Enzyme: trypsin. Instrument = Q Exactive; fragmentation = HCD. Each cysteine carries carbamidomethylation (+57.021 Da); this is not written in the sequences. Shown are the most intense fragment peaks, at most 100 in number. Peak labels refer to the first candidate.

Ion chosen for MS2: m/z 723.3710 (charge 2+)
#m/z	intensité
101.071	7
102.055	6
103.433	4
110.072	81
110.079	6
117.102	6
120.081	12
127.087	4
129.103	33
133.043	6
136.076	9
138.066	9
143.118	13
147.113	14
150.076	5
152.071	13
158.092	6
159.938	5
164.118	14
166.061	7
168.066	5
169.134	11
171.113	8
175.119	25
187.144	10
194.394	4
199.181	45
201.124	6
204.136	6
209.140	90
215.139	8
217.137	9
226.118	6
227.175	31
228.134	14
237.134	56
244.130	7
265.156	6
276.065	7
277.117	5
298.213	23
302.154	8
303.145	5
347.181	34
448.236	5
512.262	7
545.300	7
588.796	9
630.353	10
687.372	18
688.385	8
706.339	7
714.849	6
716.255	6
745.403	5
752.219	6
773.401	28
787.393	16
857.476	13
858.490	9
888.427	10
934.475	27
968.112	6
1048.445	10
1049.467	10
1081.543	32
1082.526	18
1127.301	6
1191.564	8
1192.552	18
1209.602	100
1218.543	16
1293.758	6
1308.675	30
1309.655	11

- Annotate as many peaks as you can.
  175.119 -> y1 +R | 545.300 -> y5 | 934.475 -> y8 +FQN | 1081.543 -> y9 +F | 1209.602 -> y10 +Q | 1308.675 -> y11 +V | 237.134 -> b2 +HV | 512.262 -> b4 +QF | 787.393 -> b6 +FQ | 158.092 -> y1-NH3 | 347.181 -> b3-H2O | 209.140 -> a2 | 714.849 -> p-NH3++ | 143.118 -> internal-GL-CO | 171.113 -> internal-GL | 228.134 -> internal-VQ | 101.071 -> imm(Q) | 102.055 -> imm(E) | 110.072 -> imm(H) | 120.081 -> imm(F)

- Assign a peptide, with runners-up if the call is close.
  HVQFFQNAEGLR, 99%

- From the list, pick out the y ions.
  y1, y5, y8, y9, y10 and y11.

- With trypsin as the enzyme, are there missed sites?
  The peptide contains none.

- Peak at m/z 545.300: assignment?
  The peak at m/z 545.300 is the ion y5, which here means the last 5 residues (AEGLR), charge 1+.

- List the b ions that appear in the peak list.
  b2, b4 and b6.